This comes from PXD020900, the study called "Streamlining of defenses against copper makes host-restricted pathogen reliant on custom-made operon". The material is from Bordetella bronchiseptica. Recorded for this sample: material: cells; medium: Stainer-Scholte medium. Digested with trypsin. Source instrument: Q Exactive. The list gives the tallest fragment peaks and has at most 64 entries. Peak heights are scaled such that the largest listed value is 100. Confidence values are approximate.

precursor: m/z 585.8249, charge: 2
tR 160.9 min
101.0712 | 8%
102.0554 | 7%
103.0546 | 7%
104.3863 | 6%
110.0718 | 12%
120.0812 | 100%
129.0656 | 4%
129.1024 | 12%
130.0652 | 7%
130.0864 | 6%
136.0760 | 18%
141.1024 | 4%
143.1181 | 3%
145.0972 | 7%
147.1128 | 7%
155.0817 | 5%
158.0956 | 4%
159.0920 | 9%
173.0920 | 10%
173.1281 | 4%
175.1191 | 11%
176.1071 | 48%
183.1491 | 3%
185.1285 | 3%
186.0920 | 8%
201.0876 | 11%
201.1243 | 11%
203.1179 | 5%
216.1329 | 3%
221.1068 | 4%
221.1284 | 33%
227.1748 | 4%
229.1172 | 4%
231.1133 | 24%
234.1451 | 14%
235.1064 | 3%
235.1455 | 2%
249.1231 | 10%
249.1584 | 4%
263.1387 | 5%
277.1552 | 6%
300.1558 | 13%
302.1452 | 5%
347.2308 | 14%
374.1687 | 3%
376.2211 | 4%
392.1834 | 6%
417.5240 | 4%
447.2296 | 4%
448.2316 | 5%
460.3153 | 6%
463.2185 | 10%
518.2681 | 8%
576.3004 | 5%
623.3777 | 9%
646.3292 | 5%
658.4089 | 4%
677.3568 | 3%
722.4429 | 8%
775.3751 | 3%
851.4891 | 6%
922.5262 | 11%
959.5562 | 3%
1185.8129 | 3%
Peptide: FTAEVYILSK (confidence 99%)
Modifications: none
Chemical formula: C56H87N11O16
Calculated monoisotopic mass: 1169.6332 Da
Mass error: +1.7 ppm
Explained intensity: 67%
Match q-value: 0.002
Protein match: Elongation factor Tu (tuf1, Q79G84)
Species: Bordetella bronchiseptica
Peptide ends: one end was not made by the enzyme
Residues whose order the peaks leave open: F1-T2
Identified fragments:
101.0712 | 8% (unassigned)
102.0554 | 7% (immonium E)
103.0546 | 7% (unassigned)
104.3863 | 6% (unassigned)
110.0718 | 12% (unassigned)
120.0812 | 100% (immonium F)
129.0656 | 4% (unassigned)
129.1024 | 12% (y1-H2O)
130.0652 | 7% (unassigned)
130.0864 | 6% (y1-NH3)
136.0760 | 18% (immonium Y)
141.1024 | 4% (unassigned)
143.1181 | 3% (unassigned)
145.0972 | 7% (int TA-CO)
147.1128 | 7% (y1)
155.0817 | 5% (int TA-H2O)
158.0956 | 4% (unassigned)
159.0920 | 9% (unassigned)
173.0920 | 10% (int TA)
173.1281 | 4% (int LS-CO)
175.1191 | 11% (unassigned)
176.1071 | 48% (unassigned)
183.1491 | 3% (unassigned)
185.1285 | 3% (unassigned)
186.0920 | 8% (unassigned)
201.0876 | 11% (int AE)
201.1243 | 11% (int LS)
203.1179 | 5% (unassigned)
216.1329 | 3% (y2-H2O)
221.1068 | 4% (unassigned)
221.1284 | 33% (a2)
227.1748 | 4% (int IL)
229.1172 | 4% (int EV)
231.1133 | 24% (b2-H2O)
234.1451 | 14% (y2)
235.1064 | 3% (unassigned)
235.1455 | 2% (int VY-CO)
249.1231 | 10% (b2)
249.1584 | 4% (int YI-CO)
263.1387 | 5% (int VY)
277.1552 | 6% (int YI)
300.1558 | 13% (int AEV)
302.1452 | 5% (unassigned)
347.2308 | 14% (y3)
374.1687 | 3% (int EVY-H2O)
376.2211 | 4% (int VYI)
392.1834 | 6% (int EVY)
417.5240 | 4% (unassigned)
447.2296 | 4% (unassigned)
448.2316 | 5% (unassigned)
460.3153 | 6% (y4)
463.2185 | 10% (int AEVY)
518.2681 | 8% (unassigned)
576.3004 | 5% (unassigned)
623.3777 | 9% (y5)
646.3292 | 5% (unassigned)
658.4089 | 4% (unassigned)
677.3568 | 3% (unassigned)
722.4429 | 8% (y6)
775.3751 | 3% (unassigned)
851.4891 | 6% (y7)
922.5262 | 11% (y8)
959.5562 | 3% (unassigned)
1185.8129 | 3% (unassigned)